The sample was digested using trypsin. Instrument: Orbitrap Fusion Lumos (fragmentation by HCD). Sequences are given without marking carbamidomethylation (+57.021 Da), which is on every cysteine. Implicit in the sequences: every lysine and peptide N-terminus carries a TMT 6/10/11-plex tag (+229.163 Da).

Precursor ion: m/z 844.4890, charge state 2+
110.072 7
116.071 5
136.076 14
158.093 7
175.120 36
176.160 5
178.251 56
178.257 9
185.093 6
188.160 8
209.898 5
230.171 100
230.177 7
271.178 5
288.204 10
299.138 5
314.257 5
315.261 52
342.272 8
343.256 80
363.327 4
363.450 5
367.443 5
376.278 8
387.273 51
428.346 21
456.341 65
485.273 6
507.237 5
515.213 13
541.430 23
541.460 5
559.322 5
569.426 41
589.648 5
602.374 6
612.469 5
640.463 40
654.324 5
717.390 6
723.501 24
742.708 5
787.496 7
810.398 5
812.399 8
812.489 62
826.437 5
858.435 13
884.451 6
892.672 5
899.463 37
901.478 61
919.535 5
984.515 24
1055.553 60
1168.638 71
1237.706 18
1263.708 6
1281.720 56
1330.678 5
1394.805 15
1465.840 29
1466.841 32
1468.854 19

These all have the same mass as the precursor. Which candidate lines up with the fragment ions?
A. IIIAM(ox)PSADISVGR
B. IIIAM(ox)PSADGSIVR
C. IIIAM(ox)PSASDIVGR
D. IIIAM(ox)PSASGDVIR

Choice D (IIIAM(ox)PSASGDVIR). Matched b and y ion counts: 8 for A, 9 for B, 9 for C and 11 for D.

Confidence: 99%
Annotation: 175.120 y1+ | 288.204 y2+ | 387.273 y3+ | 559.322 y5+ | 717.390 y7+ | 901.478 y9+ | 343.256 b1+ | 456.341 b2+ | 569.426 b3+ | 640.463 b4+ | 787.496 b5+ | 158.093 y1-NH3+ | 271.178 y2-NH3+ | 485.273 y4-NH3+ | 884.451 y9-NH3+ | 984.515 y10-CH4SO+ | 1055.553 y11-CH4SO+ | 1168.638 y12-CH4SO+ | 1281.720 y13-CH4SO+ | 723.501 b5-CH4SO+ | 1237.706 b11-CH4SO+ | 315.261 a1+ | 428.346 a2+ | 541.430 a3+ | 612.469 a4+ | 812.489 parent-CH4SO++ | 185.093 int. PS | 515.213 int. PSASGD | 230.171 cleaved tag